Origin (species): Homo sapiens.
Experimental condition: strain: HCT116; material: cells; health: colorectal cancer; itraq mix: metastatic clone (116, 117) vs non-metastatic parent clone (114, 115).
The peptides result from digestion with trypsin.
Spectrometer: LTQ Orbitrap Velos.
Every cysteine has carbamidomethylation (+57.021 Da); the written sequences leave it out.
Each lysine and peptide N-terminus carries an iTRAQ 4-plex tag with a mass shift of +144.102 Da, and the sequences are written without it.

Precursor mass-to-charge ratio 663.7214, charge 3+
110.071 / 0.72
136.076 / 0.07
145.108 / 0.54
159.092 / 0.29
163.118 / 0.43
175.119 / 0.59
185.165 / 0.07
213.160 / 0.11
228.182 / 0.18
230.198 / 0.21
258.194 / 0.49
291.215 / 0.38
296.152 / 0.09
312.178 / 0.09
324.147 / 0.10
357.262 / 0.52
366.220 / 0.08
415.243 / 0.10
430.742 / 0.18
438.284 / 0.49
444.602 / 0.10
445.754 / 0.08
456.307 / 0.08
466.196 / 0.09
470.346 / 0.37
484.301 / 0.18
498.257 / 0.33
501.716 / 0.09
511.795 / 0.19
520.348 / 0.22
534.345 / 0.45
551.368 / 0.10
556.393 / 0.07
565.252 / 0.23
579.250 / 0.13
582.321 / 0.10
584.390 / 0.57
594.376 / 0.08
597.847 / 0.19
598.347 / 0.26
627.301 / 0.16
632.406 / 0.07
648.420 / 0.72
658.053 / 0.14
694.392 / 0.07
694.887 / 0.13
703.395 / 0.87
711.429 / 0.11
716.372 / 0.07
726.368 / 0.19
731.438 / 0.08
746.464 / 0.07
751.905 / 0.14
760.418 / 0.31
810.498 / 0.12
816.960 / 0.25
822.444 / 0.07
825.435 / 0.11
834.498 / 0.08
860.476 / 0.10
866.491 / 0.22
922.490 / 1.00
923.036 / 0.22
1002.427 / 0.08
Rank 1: IVLNPNKPVVEWHR 99%
Precursor mass error: -7.0 ppm | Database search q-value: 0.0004 | From protein: ADP-dependent glucokinase (ADPGK, Q9BRR6) | Protein positions: 444-457 | Species: Homo sapiens
Ions assigned: 175.119 (y1), 312.178 (y2), 498.257 (y3), 627.301 (y4), 726.368 (y5), 825.435 (y6), 922.490 (y7), 597.847 (y8(2+)), 703.395 (y10(2+)), 760.418 (y11(2+)), 816.960 (y12(2+)), 866.491 (y13(2+)), 258.194 (b1), 357.262 (b2), 470.346 (b3), 584.390 (b4), 534.345 (b7(2+)), 632.406 (b9(2+)), 746.464 (b11(2+)), 694.392 (y10-H2O(2+)), 694.887 (y10-NH3(2+)), 751.905 (y11-NH3(2+)), 230.198 (a1), 556.393 (a4), 658.053 (prec-NH3(3+)), 185.165 (int VL-CO), 213.160 (int VL), 296.152 (int WH-CO), 324.147 (int WH), 484.301 (int PNK), 598.347 (int NPNK), 110.071 (imm H), 159.092 (imm W), 145.108 (tag ion)